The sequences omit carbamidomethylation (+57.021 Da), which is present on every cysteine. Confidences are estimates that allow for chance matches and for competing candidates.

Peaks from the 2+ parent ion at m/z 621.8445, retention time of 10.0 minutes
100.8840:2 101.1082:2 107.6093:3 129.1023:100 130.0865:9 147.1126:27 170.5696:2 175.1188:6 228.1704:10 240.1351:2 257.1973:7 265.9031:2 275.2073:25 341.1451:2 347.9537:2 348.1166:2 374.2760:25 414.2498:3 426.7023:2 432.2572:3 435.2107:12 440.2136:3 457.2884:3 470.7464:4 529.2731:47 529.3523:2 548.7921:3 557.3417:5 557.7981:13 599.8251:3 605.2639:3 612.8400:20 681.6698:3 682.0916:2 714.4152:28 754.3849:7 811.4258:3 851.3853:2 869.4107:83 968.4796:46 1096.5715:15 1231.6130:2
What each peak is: 147.1126 is y(1)+ +K; 275.2073 is y(2)+ +K; 374.2760 is y(3)+ +V; 714.4152 is y(6)+ +PQD; 414.2498 is b(4)+; 529.2731 is b(5)+ +D; 754.3849 is b(7)+ +PQ; 869.4107 is b(8)+ +D; 435.2107 is b(8)++; 968.4796 is b(9)+ +V; 1096.5715 is b(10)+ +K; 548.7921 is b(10)++; 129.1023 is y(1)-H2O+; 130.0865 is y(1)-NH3+; 257.1973 is y(2)-H2O+; 811.4258 is y(7)-H2O+; 240.1351 is b(3)-H2O+; 612.8400 is precursor-H2O++; 228.1704 is internal-VK; 341.1451 is internal-DPQ; 440.2136 is internal-PQDV; 101.1082 is imm(K)
First choice: GTVRDPQDVKK, probability 0.99
Elemental formula: C52H91N17O18 | Error: +1.3 ppm | Intensity explained: 88% | Cleavages seen: 6 of 10 | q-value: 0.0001 | Protein match: NAD-dependent epimerase/dehydratase domain-containing protein (AXG93_3217s1380, A0A176VXW8) | Residues: 34-44 | Measured neutral mass: 1241.674 Da | Order not shown by the fragments: G1-R4, P6-Q7

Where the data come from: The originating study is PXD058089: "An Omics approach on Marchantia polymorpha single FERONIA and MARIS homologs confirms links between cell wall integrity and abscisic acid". This one is from Marchantia polymorpha. Sample conditions: run type: fraction series; material: thallus with rhizoids; pooled conditions: Tak-1, Tak-2, Mpfer-1, Mpmri-1; extract: strong cation exchange fractionation; fraction: SCX fraction 8. Protein cleavage by trypsin. MS2 spectra: HCD, acquired on Q Exactive Plus.